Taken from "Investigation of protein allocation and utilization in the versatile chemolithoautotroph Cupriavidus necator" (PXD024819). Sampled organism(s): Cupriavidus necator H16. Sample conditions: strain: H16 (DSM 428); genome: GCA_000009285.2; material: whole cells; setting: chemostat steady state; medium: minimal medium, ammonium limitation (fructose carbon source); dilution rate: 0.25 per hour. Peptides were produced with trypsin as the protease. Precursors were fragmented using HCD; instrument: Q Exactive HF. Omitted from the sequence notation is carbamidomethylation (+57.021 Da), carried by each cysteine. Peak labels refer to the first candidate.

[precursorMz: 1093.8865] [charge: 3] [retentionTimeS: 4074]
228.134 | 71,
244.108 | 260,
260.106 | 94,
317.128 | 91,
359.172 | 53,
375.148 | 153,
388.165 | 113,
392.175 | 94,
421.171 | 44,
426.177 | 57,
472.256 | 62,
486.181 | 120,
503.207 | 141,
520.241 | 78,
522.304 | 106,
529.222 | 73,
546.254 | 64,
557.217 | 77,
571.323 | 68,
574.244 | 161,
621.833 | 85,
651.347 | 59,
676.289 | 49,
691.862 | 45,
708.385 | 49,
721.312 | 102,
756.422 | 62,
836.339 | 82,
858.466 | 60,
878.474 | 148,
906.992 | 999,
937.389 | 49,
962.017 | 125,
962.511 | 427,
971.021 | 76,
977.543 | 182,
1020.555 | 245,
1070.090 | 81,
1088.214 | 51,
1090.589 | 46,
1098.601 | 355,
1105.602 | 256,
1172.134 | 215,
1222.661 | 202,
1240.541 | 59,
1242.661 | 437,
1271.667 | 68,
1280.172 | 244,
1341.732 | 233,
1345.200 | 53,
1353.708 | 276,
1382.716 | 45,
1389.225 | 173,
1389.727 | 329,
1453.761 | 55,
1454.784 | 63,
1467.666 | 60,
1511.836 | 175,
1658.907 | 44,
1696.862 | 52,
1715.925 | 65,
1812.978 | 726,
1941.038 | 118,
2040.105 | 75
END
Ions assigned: y(4) at 522.304, y(5) +E at 651.347, y(7) +NL at 878.474, y(8) +V at 977.543, y(9) +Q at 1105.602, y(10) +H at 1242.661, y(10)++ at 621.833, y(11) +V at 1341.732, y(13) +GI at 1511.836, y(13)++ at 756.422, y(14) +F at 1658.907, y(15) +G at 1715.925, y(15)++ at 858.466, y(16) +P at 1812.978, y(16)++ at 906.992, y(17) +Q at 1941.038, y(17)++ at 971.021, y(18) +V at 2040.105, y(18)++ at 1020.555, y(19)++ +V at 1070.090, y(20)++ +G at 1098.601, y(21)++ +F at 1172.134, y(22)++ +T at 1222.661, y(23)++ +D at 1280.172, y(24)++ +F at 1353.708, y(25)++ +A at 1389.225, b(2) +WG at 244.108, b(3) +M at 375.148, b(4) +Q at 503.207, b(5) +A at 574.244, b(6) +F at 721.312, b(7) +D at 836.339, b(8) +T at 937.389, b(11) +FGV at 1240.541, b(13) +VQ at 1467.666, y(17)-H2O++ at 962.017, y(17)-NH3++ at 962.511, y(23)-NH3++ at 1271.667, y(24)-NH3++ at 1345.200, b(4)-NH3 at 486.181, b(5)-NH3 at 557.217, a(5) at 546.254, precursor-NH3+++ at 1088.214, internal VQ at 228.134, internal MQ at 260.106, internal GMQ at 317.128, internal PGFG at 359.172, internal GMQA at 388.165, internal DTFG at 421.171, internal PGFGI at 472.256, internal NLEY at 520.241, internal PGFGIV at 571.323, y(25)++ isotope at 1389.727
ID: WGMQAFDTFGVVQPGFGIVHQVNLEYLAR [99%]
Modified residues: none | Elemental formula: C153H223N39O40S | Calculated monoisotopic mass: 3278.6335 Da | Explained intensity: 93% | Cleavages seen: 22 of 28 | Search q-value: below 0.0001 | Protein: Aconitate hydratase (acnA, Q0K8F1) | Protein positions: 163-191